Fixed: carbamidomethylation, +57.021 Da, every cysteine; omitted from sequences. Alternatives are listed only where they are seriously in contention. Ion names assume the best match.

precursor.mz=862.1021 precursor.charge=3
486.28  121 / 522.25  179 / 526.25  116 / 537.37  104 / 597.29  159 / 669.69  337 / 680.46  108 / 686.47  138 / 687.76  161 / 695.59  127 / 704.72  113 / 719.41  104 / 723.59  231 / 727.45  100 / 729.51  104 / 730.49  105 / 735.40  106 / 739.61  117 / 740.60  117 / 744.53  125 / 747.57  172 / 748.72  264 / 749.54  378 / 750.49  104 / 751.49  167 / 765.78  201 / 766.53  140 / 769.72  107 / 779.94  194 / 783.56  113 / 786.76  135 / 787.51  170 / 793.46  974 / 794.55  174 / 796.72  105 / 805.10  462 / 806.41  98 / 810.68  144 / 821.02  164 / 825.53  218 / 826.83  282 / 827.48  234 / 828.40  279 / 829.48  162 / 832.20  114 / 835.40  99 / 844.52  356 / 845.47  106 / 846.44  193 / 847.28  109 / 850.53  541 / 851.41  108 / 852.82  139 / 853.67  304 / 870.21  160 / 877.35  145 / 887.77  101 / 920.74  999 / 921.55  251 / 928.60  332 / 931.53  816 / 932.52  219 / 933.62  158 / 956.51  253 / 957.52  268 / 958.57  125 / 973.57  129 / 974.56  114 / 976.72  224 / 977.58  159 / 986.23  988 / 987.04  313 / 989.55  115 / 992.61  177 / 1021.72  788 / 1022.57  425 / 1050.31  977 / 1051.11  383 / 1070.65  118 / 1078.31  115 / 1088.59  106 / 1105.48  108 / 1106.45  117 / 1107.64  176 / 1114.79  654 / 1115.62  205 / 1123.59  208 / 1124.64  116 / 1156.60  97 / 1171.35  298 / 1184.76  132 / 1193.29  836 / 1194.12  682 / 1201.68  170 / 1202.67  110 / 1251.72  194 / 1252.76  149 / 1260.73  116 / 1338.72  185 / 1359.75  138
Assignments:
* 686.47 = y6
* 787.51 = y7 +T
* 957.52 = y9 +GL
* 1070.65 = y10 +L
* 870.21 = y17++
* 920.74 = y18++ +T
* 986.23 = y19++ +M
* 1021.72 = y20++ +A
* 1114.79 = y22++ +EG
* 1171.35 = y23++ +I
* 846.44 = b8
* 597.29 = b6-NH3
* 828.40 = b8-H2O
* 486.28 = y4 or b4
* 1050.31 = y21++ or b21++
* 829.48 = b8-H2O M+1
* 847.28 = b8 M+1
* 958.57 = y9 M+1
Top candidate: QDIEGAMTPSEVANALGLTSITTHK (prob. 99%)
Modifications: none
Monoisotopic mass: 2583.2850 Da
Precursor error: -0.2 ppm
Intensity explained: 28%
Bonds covered: 10 of 24

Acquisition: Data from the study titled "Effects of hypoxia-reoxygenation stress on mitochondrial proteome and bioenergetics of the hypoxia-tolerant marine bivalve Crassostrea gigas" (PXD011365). The biological material was derived from Magallana gigas. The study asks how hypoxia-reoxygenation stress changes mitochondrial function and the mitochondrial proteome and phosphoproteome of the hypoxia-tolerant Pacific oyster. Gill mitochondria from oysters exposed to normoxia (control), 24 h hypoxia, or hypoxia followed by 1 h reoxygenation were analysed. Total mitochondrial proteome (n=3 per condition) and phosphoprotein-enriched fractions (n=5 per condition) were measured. Experimental condition: material: gill mitochondria; extract: phosphoprotein-enriched mitochondrial proteins. Proteins were digested with trypsin. Fragments were measured at unit resolution, so match them within 0.5 m/z.